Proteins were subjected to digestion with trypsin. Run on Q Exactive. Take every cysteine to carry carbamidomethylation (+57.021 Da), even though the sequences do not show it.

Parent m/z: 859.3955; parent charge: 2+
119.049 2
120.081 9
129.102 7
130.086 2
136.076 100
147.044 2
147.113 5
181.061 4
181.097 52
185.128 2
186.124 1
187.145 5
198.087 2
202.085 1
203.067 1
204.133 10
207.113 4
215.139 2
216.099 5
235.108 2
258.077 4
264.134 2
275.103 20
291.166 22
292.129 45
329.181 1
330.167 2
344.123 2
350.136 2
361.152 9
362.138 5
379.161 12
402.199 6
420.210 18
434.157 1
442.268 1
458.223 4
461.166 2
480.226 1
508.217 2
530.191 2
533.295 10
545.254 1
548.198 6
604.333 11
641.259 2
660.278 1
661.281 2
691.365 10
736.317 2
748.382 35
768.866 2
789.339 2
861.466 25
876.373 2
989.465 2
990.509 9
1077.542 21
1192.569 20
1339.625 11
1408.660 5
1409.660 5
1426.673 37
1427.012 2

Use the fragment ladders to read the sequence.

Precursor neutral mass is 1716.776 Da (m/z 859.3955, charge state 2+).

y ladder from the C-terminus, baseline water + proton = 19.018:
y1 147.113: +128.095 = K
y2 204.133: +57.020 = G
y3 291.166: +87.033 = S
y4 420.210: +129.044 = E
y5 533.295: +113.085 = L/I
y6 604.333: +71.038 = A
y7 691.365: +87.032 = S
y8 748.382: +57.017 = G
y9 861.466: +113.084 = L/I
y10 990.509: +129.043 = E
y11 1077.542: +87.033 = S
y12 1192.569: +115.027 = D
y13 1339.625: +147.056 = F
y14 1426.673: +87.048 = S
From the last y ion to the whole peptide (MH+): 291.11 = a gap that may be Q + Y (this step gives no order)

b series, N-terminal end first, starting from the mass of a proton (1.007):
b2 292.129: +291.122 = a gap that may be Q + Y (this step gives no order)
b3 379.161: +87.032 = S
b5 641.259: +262.098 = a gap that may be D + F, or M + M (this step gives no order)

These steps get as far as (291.122 Da)SFDSELGSALESGK, leaving the gaps open. Any L could be I.

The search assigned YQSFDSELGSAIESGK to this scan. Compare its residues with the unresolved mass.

291.122 = YQ (calculated 291.122)
The whole peptide comes to 1716.784 Da, against 1716.776 measured.

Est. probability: 0.99
Fragment ions: 136.076: imm. Y; 292.129: b2+; 1426.673: y14+; 748.382: y8+; 861.466: y9+; 291.166: y3+; 1077.542: y11+; 1192.569: y12+; 275.103: b2-NH3+; 420.210: y4+; 379.161: b3+; 1339.625: y13+; 604.333: y6+; 533.295: y5+; 691.365: y7+; 204.133: y2+; 361.152: b3-H2O+; 120.081: imm. F; 990.509: y10+; 129.102: y1-H2O+; 402.199: y4-H2O+; 362.138: b3-NH3+; 216.099: int(QS); 1409.660: y14-NH3+; 147.113: y1+; 1408.660: y14-H2O+; 207.113: int(SF-CO); 350.136: int(SFD); 768.866: y15-H2O++; 264.134: a2+; 235.108: int(SF); 330.167: int(SEL); 185.128: int(AI); 130.086: y1-NH3+; 198.087: int(QS-H2O); 641.259: b5+; 508.217: b4-H2O+; 329.181: int(LGSA); 203.067: int(DS); 186.124: y2-H2O+